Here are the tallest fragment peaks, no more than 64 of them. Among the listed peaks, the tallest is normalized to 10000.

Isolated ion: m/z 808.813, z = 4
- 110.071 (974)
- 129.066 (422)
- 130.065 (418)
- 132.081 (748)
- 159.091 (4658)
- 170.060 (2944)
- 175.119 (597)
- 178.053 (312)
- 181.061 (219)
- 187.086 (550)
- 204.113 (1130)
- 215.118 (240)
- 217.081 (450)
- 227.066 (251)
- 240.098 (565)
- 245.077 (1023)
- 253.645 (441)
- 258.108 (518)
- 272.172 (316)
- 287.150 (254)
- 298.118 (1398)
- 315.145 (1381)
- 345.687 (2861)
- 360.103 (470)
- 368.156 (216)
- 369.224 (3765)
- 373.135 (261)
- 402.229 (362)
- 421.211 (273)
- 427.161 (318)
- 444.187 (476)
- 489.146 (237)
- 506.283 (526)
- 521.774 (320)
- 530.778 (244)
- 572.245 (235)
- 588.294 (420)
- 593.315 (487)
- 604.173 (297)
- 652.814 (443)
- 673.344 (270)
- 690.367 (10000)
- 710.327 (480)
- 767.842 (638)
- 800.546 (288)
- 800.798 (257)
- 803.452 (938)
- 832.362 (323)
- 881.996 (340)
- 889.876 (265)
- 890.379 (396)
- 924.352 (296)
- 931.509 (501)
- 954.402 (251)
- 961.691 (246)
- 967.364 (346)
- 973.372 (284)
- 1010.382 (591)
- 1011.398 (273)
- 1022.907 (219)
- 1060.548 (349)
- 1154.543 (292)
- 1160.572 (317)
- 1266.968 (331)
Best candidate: WQEQQDEDEDEDEDDEDEQIPSHPPR with a sodium ion in place of a proton (+21.982 Da); the site is not settled [0.90]
Neutral mass: 3231.223 Da
Peak labels:
  690.37 y6
  159.09 immonium W
  369.22 y3
  345.69 y6(2+)
  298.12 b2-NH3
  315.15 b2
  245.08 int DE
  110.07 immonium H
  803.45 y7
  767.84 y13(2+)
  175.12 y1
  240.10 int QE-H2O
  506.28 y4
  258.11 int QE
  931.51 y8
  593.32 y5
  710.33 y12(2+)
  444.19 b3
  360.10 int DED
  217.08 int DE-CO
  652.81 y11(2+)
  253.65 y4(2+)
  588.29 y10(2+)
  890.38 y15(2+) M+1
  402.23 y7(2+)
  1060.55 y9
  1266.97 y21(2+)
  832.36 y14(2+)
  521.77 y9-H2O(2+)
  427.16 b3-NH3
  272.17 y2
  973.37 y24(3+)
  673.34 y6-NH3
  889.88 y15(2+)
  373.14 int QDE
  287.15 a2
  227.07 int DE-H2O
  954.40 y16(2+)
  530.78 y9(2+)
  489.15 int DEDE
  572.25 b4
  1022.91 y17(2+)

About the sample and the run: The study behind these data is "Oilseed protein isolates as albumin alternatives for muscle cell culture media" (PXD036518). Experimental condition: organism: Glycine max; material: soybean protein isolate; extract: alkaline extraction, acid precipitation, soluble at pH 7.2, ultrafiltration 3 kDa. enzyme=trypsin. Fragmentation was carried out by HCD, with Orbitrap Exploris 480 as the instrument.